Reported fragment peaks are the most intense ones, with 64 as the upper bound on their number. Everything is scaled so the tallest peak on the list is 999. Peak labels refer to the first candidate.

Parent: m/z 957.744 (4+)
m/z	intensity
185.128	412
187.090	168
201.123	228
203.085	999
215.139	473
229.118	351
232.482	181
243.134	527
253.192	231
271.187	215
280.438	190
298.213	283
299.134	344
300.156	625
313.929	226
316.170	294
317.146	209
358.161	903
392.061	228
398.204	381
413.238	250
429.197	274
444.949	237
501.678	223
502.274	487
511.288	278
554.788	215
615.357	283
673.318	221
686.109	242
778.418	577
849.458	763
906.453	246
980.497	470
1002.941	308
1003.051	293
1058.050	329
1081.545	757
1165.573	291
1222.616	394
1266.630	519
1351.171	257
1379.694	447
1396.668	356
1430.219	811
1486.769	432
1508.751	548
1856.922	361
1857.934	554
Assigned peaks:
b2	203.09
int. IAI	298.21
int. DIA	300.16
b3	316.17
int. TGGT	317.15
int. LED	358.16
int. DIAI	413.24
int. EDIA	429.20
y5	502.27
y6	615.36
b6	673.32
y7	778.42
y8	849.46
y9	980.50
y10	1081.55
y21²⁺	1165.57
y12	1266.63
y14	1508.75
y17	1856.92
y17 isotope	1857.93
Assignment: AMLEDIAILTGGTVISEEKGYKLENATMAYLGQAAR
Estimated confidence: 90%
Elemental formula: C167H275N43O55S2
Theoretical neutral mass: 3826.9485 Da
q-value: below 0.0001
Protein's organism: Chlorobaculum tepidum

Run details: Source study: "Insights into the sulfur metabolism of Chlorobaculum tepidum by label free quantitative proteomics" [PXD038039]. Species of origin: Chlorobaculum tepidum TLS. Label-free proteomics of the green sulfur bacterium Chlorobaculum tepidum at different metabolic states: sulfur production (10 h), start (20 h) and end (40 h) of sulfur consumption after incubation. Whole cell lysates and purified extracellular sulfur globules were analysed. Experimental condition: material: whole cell lysate; time: 40 hours post incubation. enzyme=trypsin. The technique used to fragment the peptides was HCD.